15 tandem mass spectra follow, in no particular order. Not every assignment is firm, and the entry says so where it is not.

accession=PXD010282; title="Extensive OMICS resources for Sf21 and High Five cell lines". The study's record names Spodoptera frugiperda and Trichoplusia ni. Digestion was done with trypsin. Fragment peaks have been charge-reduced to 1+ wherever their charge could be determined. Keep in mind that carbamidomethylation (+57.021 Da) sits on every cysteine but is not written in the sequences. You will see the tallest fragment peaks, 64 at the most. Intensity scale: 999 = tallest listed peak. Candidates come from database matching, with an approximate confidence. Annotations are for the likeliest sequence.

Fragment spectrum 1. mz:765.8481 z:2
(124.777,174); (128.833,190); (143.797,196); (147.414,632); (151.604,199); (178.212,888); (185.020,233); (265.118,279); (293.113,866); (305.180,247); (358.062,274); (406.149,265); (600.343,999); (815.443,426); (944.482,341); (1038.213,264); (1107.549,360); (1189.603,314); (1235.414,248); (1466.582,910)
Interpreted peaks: 600.343 is y5 | 815.443 is y7 | 944.482 is y8 | 1107.549 is y9 | 293.113 is b2 | 406.149 is b3-H2O | 265.118 is a2
Best hit: EYMYESQPTVQR
Match confidence: fairly confident, 90%
Modified residues: none; Precursor mass error: -0.3 ppm; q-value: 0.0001

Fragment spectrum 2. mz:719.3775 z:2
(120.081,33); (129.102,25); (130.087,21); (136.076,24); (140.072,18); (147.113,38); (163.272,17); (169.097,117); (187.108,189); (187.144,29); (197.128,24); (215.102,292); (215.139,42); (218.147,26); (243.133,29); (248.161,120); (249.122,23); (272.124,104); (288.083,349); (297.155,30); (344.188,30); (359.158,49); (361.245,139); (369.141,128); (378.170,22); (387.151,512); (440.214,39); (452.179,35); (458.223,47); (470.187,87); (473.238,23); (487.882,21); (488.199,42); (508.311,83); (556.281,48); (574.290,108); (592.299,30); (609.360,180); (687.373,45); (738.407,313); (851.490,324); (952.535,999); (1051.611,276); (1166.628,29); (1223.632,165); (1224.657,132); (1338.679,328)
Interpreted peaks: 147.113 is y1 | 248.161 is y2 | 361.245 is y3 | 508.311 is y4 | 609.360 is y5 | 738.407 is y6 | 851.490 is y7 | 952.535 is y8 | 1051.611 is y9 | 1166.628 is y10 | 1338.679 is y12 | 215.102 is b2 | 272.124 is b3 | 387.151 is b4 | 129.102 is y1-H2O | 130.087 is y1-NH3 | 369.141 is b4-H2O | 187.108 is a2 | 359.158 is a4 | 187.144 is internal-TI-CO | 197.128 is internal-TI-H2O | 215.139 is internal-TI | 243.133 is internal-IE | 249.122 is internal-TF | 288.083 is internal-DGD | 120.081 is Imm-F
Best hit: VDGDVTIETFLTK
Match confidence: confident, 99%
Modified residues: none; Precursor mass error: +0.4 ppm; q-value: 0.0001

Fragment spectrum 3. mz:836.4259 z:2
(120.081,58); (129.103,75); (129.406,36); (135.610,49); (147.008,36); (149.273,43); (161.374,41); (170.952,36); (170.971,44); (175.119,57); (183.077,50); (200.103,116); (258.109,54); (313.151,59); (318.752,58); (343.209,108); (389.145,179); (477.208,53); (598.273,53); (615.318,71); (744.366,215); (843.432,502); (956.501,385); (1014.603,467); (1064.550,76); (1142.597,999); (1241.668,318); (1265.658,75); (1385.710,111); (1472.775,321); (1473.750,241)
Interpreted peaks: 175.119 is y1 | 343.209 is y3 | 615.318 is y6 | 744.366 is y7 | 843.432 is y8 | 1142.597 is y10 | 1241.668 is y11 | 1385.710 is y13 | 200.103 is b2 | 183.077 is b2-NH3
Best hit: AQSGSVWIVENGTPAR
Match confidence: confident, 99%
Modified residues: none; Precursor mass error: -0.2 ppm; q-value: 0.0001

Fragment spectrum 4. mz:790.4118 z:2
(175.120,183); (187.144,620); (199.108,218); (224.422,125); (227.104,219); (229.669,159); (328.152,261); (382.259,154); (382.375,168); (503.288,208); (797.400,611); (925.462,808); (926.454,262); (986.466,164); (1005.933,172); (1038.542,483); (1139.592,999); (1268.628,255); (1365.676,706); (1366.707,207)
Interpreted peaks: 175.120 is y1 | 503.288 is y4 | 797.400 is y6 | 925.462 is y7 | 1038.542 is y8 | 1139.592 is y9 | 1268.628 is y10 | 1365.676 is y11 | 187.144 is a2 | 199.108 is internal-PE-CO | 227.104 is internal-PE | 328.152 is internal-PET
Best hit: TLPETIQYMQSLR
Match confidence: confident, 99%
Modified residues: none; Precursor mass error: +0.9 ppm; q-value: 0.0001

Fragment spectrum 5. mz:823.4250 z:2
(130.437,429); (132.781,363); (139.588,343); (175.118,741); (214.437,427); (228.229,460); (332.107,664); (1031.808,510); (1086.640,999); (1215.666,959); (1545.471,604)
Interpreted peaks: 175.118 is y1 | 1086.640 is y9 | 1215.666 is y10 | 332.107 is b3
Best hit: SDEVEDQLNLLSKR
Match confidence: fairly confident, 90%
Modified residues: none; Precursor mass error: +2.2 ppm; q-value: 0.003

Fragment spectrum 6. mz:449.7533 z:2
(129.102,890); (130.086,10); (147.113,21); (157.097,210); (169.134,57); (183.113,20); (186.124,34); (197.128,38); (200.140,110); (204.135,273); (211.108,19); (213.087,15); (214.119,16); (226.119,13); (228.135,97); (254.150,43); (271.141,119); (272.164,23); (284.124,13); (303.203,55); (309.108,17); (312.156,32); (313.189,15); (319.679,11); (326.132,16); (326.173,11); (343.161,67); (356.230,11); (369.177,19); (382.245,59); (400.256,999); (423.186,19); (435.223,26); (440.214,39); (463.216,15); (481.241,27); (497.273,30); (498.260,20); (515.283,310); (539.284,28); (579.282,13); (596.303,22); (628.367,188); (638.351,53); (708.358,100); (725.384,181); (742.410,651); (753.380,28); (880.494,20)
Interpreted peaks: 147.113 is y1 | 204.135 is y2 | 303.203 is y3 | 400.256 is y4 | 515.283 is y5 | 628.367 is y6 | 742.410 is y7 | 157.097 is b2 | 271.141 is b3 | 596.303 is b6 | 130.086 is y1-NH3 | 186.124 is y2-H2O | 382.245 is y4-H2O | 497.273 is y5-H2O | 498.260 is y5-NH3 | 725.384 is y7-NH3 | 481.241 is b5-H2O | 579.282 is b6-NH3 | 129.102 is a2 | 169.134 is internal-PV-CO | 197.128 is internal-PV | 200.140 is internal-NL-CO | 213.087 is internal-DP | 214.119 is internal-VN | 228.135 is internal-NL | 254.150 is internal-PVG | 312.156 is internal-DPV | 326.173 is internal-LDP | 343.161 is internal-NLD | 369.177 is internal-DPVG | 440.214 is internal-NLDP
Best hit: GVNLDPVGK
Match confidence: confident, 99%
Modified residues: none; Precursor mass error: +0.1 ppm; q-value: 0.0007

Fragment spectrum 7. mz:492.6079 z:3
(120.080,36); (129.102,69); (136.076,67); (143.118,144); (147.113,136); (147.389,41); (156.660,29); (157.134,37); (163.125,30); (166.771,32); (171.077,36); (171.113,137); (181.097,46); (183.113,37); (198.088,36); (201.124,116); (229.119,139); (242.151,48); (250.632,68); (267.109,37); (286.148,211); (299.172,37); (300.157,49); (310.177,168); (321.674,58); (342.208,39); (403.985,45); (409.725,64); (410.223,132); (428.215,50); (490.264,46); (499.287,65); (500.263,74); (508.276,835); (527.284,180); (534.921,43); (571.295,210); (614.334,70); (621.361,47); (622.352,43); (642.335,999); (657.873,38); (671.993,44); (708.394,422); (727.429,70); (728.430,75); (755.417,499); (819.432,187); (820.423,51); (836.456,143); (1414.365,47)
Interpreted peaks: 147.113 is y1 | 310.177 is y2 | 508.276 is y4 | 621.361 is y5 | 708.394 is y6 | 836.456 is y7 | 171.113 is b2 | 527.284 is b6 | 129.102 is y1-H2O | 490.264 is y4-H2O | 819.432 is y7-NH3 | 409.725 is y7-H2O++ | 622.352 is b7-H2O | 143.118 is a2 | 499.287 is a6 | 183.113 is internal-SL-H2O | 201.124 is internal-SL | 229.119 is internal-DI | 242.151 is internal-IQ | 299.172 is internal-GIQ | 300.157 is internal-ADI | 136.076 is Imm-Y
Best hit: VADIAGIQSLPTYK
Match confidence: confident, 99%
Modified residues: none; Precursor mass error: -0.9 ppm; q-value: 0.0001

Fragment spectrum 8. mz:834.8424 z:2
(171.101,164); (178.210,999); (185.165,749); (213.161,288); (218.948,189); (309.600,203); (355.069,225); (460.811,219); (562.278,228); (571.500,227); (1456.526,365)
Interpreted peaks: 562.278 is y4 | 1456.526 is y11 | 213.161 is b2 | 185.165 is a2
Best hit: VIECCNESDLCNR
Match confidence: tentative, 60%

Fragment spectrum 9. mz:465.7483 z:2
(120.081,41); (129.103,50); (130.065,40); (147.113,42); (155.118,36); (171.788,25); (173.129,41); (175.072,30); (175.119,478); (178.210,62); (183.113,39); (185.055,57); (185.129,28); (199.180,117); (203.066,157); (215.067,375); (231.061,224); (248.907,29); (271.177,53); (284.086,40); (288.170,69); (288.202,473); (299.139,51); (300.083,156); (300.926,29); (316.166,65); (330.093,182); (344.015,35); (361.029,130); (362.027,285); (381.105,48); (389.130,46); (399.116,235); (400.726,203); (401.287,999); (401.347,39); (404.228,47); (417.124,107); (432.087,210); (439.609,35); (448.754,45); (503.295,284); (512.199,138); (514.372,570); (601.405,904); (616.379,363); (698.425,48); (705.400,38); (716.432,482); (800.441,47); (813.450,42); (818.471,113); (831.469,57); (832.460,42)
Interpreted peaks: 175.119 is y1 | 288.202 is y2 | 401.287 is y3 | 514.372 is y4 | 601.405 is y5 | 716.432 is y6 | 215.067 is b2 | 330.093 is b3 | 417.124 is b4 | 271.177 is y2-NH3 | 698.425 is y6-H2O | 813.450 is y7-H2O | 399.116 is b4-H2O | 512.199 is b5-H2O | 389.130 is a4 | 175.072 is internal-DS-CO | 185.055 is internal-DS-H2O | 203.066 is internal-DS | 231.061 is internal-DD
Best hit: [Acetyl]-GDDSLILR
Match confidence: confident, 99%
Modified residues: acetylation on the N-terminus; Precursor mass error: +0.3 ppm; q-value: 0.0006

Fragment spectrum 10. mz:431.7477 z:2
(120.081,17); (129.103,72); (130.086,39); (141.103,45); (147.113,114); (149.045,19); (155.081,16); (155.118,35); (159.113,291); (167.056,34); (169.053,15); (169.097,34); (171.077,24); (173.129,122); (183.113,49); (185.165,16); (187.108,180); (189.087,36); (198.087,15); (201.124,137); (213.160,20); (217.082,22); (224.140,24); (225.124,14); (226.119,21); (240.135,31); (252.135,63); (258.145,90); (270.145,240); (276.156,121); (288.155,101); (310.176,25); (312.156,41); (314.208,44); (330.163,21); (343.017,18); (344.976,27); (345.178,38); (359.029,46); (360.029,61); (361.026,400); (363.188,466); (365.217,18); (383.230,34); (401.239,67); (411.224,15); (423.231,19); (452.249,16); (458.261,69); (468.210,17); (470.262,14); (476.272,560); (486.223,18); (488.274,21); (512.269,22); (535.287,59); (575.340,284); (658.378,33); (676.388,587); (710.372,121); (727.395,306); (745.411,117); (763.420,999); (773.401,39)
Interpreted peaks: 147.113 is y1 | 276.156 is y2 | 363.188 is y3 | 476.272 is y4 | 575.340 is y5 | 676.388 is y6 | 763.420 is y7 | 187.108 is b2 | 288.155 is b3 | 129.103 is y1-H2O | 130.086 is y1-NH3 | 258.145 is y2-H2O | 345.178 is y3-H2O | 458.261 is y4-H2O | 658.378 is y6-H2O | 745.411 is y7-H2O | 169.097 is b2-H2O | 270.145 is b3-H2O | 159.113 is a2 | 423.231 is parent-NH3++ | 171.077 is internal-ST-H2O | 173.129 is internal-TV-CO | 183.113 is internal-TV-H2O | 185.165 is internal-VL-CO | 189.087 is internal-ST | 201.124 is internal-TV | 213.160 is internal-VL | 217.082 is internal-SE | 314.208 is internal-TVL | 401.239 is internal-STVL
Best hit: VSTVLSEK
Match confidence: confident, 99%
Modified residues: none; Precursor mass error: +0.1 ppm; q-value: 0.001

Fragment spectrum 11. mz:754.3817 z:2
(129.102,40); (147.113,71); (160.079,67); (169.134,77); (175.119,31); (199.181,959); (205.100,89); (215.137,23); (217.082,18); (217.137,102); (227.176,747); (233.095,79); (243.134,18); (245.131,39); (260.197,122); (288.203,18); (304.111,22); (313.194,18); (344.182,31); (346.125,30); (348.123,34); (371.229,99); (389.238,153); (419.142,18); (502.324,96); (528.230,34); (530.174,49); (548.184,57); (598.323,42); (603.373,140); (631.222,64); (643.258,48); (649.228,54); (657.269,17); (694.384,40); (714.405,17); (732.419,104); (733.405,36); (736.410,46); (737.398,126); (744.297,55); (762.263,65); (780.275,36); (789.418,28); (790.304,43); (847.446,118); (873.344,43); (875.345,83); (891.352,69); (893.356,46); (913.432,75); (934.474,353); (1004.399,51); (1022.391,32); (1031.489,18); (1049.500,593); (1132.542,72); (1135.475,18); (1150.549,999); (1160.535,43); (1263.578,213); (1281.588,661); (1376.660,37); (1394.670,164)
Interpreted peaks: 147.113 is y1 | 260.197 is y2 | 389.238 is y3 | 502.324 is y4 | 603.373 is y5 | 732.419 is y6 | 847.446 is y7 | 934.474 is y8 | 1049.500 is y9 | 1150.549 is y10 | 1281.588 is y11 | 1394.670 is y12 | 227.176 is b2 | 129.102 is y1-H2O | 371.229 is y3-H2O | 714.405 is y6-H2O | 1031.489 is y9-H2O | 1132.542 is y10-H2O | 1263.578 is y11-H2O | 1376.660 is y12-H2O | 199.181 is a2 | 205.100 is internal-MT-CO | 215.137 is internal-TI | 217.082 is internal-TD | 217.137 is internal-LM-CO | 233.095 is internal-MT | 243.134 is internal-IE | 245.131 is internal-LM | 344.182 is internal-ETI | 346.125 is internal-DET | 348.123 is internal-MTD | 419.142 is internal-TDSD
Best hit: ILMTDSDETIELK
Match confidence: confident, 99%
Modified residues: none; Precursor mass error: +0.1 ppm; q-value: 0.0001

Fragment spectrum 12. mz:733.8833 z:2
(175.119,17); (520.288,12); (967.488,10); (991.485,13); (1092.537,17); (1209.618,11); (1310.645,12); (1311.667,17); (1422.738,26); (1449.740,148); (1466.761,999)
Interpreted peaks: 175.119 is y1 | 967.488 is y9 | 1209.618 is y11 | 991.485 is b9 | 1092.537 is b10 | 1466.761 is parent
Best hit: RTLEEFSGATISR
Match confidence: fairly confident, 90%
Modified residues: none; Precursor mass error: -0.3 ppm; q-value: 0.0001

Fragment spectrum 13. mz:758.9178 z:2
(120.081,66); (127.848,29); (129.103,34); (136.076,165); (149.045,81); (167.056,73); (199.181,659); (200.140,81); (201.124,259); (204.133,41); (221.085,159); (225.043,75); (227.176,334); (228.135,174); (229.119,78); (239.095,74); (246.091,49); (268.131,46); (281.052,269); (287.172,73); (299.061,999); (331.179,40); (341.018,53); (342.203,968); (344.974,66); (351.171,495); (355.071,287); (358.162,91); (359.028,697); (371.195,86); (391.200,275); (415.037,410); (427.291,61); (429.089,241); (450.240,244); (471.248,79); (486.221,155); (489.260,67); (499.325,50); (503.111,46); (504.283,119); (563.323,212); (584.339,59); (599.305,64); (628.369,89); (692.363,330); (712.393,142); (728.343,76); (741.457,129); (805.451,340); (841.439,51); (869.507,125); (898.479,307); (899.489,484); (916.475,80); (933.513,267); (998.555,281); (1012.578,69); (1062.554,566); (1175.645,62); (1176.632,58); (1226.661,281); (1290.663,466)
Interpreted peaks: 204.133 is y2 | 351.171 is y3 | 450.240 is y4 | 563.323 is y5 | 692.363 is y6 | 805.451 is y7 | 933.513 is y8 | 1062.554 is y9 | 1175.645 is y10 | 1290.663 is y11 | 227.176 is b2 | 342.203 is b3 | 584.339 is b5 | 712.393 is b6 | 129.103 is y1-H2O | 287.172 is y3-CH4SO | 499.325 is y5-CH4SO | 628.369 is y6-CH4SO | 741.457 is y7-CH4SO | 869.507 is y8-CH4SO | 916.475 is y8-NH3 | 998.555 is y9-CH4SO | 1226.661 is y11-CH4SO | 199.181 is a2 | 201.124 is internal-LD-CO | 229.119 is internal-LD | 358.162 is internal-DIE | 371.195 is internal-IEQ | 471.248 is internal-LDIE | 486.221 is internal-DIEQ
Best hit: ILDIEQIELVM[Oxidation]GK
Match confidence: confident, 99%
Modified residues: oxidation on M11; Precursor mass error: -0.5 ppm; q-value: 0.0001

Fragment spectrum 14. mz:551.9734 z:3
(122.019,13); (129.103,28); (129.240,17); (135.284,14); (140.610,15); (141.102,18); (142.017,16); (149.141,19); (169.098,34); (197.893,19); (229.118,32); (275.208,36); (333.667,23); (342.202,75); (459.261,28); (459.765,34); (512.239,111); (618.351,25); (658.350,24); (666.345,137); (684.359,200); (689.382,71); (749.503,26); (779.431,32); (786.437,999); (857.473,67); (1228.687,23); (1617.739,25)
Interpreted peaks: 275.208 is y2 | 618.351 is y5 | 689.382 is y6 | 786.437 is y7 | 857.473 is y8 | 684.359 is b6 | 129.103 is y1-H2O | 666.345 is b6-H2O | 779.431 is b7-H2O | 141.102 is internal-AP-CO | 169.098 is internal-AP | 229.118 is internal-LD | 342.202 is internal-LLD | 512.239 is internal-PALDD
Best hit: QDVLLDLAPALDDKK
Match confidence: fairly confident, 90%
Modified residues: none; Precursor mass error: -0.1 ppm; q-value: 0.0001

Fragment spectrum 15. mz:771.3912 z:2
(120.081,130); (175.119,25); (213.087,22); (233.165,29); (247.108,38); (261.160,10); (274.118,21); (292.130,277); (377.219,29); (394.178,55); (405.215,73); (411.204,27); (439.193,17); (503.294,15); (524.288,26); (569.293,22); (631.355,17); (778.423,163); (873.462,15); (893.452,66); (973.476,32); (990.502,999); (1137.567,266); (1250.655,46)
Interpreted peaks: 175.119 is y1 | 503.294 is y4 | 631.355 is y5 | 778.423 is y6 | 893.452 is y7 | 990.502 is y8 | 1137.567 is y9 | 569.293 is y9++ | 1250.655 is y10 | 292.130 is b3 | 405.215 is b4 | 973.476 is y8-NH3 | 274.118 is b3-H2O | 377.219 is a4 | 213.087 is internal-PD | 233.165 is internal-FL-CO | 261.160 is internal-FL | 120.081 is Imm-F
Best hit: SGFLFPDFQSLQR
Match confidence: confident, 99%
Modified residues: none; Precursor mass error: +0.3 ppm; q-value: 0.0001